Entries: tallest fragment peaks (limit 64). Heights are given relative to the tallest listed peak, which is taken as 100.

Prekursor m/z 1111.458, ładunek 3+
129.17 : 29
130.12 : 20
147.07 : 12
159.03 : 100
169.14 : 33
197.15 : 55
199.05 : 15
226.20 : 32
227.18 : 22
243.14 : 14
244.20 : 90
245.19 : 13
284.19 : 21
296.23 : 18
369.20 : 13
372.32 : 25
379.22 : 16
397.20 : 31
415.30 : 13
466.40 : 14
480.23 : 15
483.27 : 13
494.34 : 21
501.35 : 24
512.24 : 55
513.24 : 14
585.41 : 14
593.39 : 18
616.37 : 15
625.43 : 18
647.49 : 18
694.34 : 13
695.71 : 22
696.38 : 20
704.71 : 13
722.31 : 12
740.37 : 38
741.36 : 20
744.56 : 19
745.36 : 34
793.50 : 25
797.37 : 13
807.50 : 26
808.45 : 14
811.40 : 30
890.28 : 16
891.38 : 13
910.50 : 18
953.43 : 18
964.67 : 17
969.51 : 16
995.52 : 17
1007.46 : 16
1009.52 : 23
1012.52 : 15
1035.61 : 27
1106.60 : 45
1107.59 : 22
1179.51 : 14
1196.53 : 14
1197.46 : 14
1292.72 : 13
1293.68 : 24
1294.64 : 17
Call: VPVPEGLDLDAWINEPPS(ph)DS(ph)ES(ph)EDEKPK (confidence 0.99)
Modifications: phosphorylation on S18, phosphorylation on S20 and phosphorylation on S22; Elemental formula: C135H209N32O60P3; Monoisotopic mass: 3331.3500 Da; Explained intensity: 44%; Source protein: AP-3 complex subunit delta-1 (Ap3d1, O54774); Organism: Mus musculus; Order not shown by the fragments: V1-P2, P4-D8, L9-D10, N14-S22
Fragment ions: 159.03 [immonium W], 244.20 [y2], 197.15 [b2], 1106.60 [b11], 745.36 [y6], 169.14 [a2], 226.20 [y2-H2O], 129.17 [y1-H2O], 1035.61 [b10], 807.50 [b8], 372.32 [y3], 501.35 [y4], 1107.59 [b11 isotope], 494.34 [a5], 296.23 [b3], 964.67 [y15++], 616.37 [y5], 808.45 [b8 isotope], 1292.72 [b12], 147.07 [y1]

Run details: Organism: Mus musculus. Instrument: Orbitrap Fusion Lumos. Expect fragment mass errors of up to 0.5 m/z.